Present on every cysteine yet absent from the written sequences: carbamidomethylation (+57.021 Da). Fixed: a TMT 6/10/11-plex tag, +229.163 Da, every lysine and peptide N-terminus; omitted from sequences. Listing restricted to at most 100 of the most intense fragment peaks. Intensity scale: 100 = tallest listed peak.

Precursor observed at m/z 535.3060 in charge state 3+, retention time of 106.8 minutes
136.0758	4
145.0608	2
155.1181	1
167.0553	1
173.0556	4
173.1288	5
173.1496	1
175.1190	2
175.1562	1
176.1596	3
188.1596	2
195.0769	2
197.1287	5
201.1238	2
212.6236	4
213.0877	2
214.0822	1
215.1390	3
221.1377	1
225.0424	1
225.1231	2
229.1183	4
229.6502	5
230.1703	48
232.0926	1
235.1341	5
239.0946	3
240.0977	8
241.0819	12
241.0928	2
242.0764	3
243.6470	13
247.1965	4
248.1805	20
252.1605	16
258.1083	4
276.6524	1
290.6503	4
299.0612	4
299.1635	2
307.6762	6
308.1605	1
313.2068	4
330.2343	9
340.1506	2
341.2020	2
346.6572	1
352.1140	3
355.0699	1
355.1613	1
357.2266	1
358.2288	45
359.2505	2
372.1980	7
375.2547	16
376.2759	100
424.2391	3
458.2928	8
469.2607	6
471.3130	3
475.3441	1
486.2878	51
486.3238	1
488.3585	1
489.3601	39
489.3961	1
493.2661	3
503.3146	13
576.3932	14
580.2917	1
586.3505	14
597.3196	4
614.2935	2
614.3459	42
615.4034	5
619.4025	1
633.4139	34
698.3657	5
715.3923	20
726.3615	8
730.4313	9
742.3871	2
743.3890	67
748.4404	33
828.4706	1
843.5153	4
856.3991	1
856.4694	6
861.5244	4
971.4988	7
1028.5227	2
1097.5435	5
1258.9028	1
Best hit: QQQELDGSLK [0.99]
PTMs: only the fixed ones | Calculated mass: 1602.8983 Da | Intensity explained: 74% | Bond coverage: 9 of 9 | Protein match: STE20-like serine/threonine-protein kinase (SLK, Q9H2G2) | Residues: 967-976 | Species: Homo sapiens | Precursor neutral mass: 1602.896 Da | Stretches of unproven order: none
Ion assignments: {"145.0608": "internal-GS", "173.0556": "internal-DG", "173.1288": "internal-SL-CO", "201.1238": "internal-SL", "229.1183": "internal-LD", "230.1703": "whole tag", "240.0977": "internal-QE-H2O", "258.1083": "internal-QE", "330.2343": "a(1)", "358.2288": "b(1)", "359.2505": "y(1)-NH3", "376.2759": "y(1)", "458.2928": "a(2)", "469.2607": "b(2)-NH3", "486.2878": "b(2)", "489.3601": "y(2)", "576.3932": "y(3)", "586.3505": "a(3)", "597.3196": "b(3)-NH3", "614.3459": "b(3)", "615.4034": "y(4)-H2O", "633.4139": "y(4)", "715.3923": "a(4)", "726.3615": "b(4)-NH3", "730.4313": "y(5)-H2O", "743.3890": "b(4)", "748.4404": "y(5)", "843.5153": "y(6)-H2O", "856.4694": "b(5)", "861.5244": "y(6)", "971.4988": "b(6)", "1028.5227": "b(7)", "1097.5435": "b(8)-H2O"}

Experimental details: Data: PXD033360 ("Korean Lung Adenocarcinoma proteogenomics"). The analysed material came from Homo sapiens. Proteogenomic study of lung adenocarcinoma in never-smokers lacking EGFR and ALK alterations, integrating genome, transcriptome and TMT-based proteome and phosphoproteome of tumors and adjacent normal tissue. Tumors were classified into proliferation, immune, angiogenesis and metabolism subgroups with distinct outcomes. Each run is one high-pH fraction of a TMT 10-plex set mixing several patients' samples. Conditions of this sample: material: lung tissue; clinical group: never-smoker lung adenocarcinoma without EGFR or ALK alteration; extract: tryptic peptides, high-pH reversed-phase fraction, global proteome; fraction: 3. Digestion protease: trypsin. MS/MS on Q Exactive, fragmentation by HCD.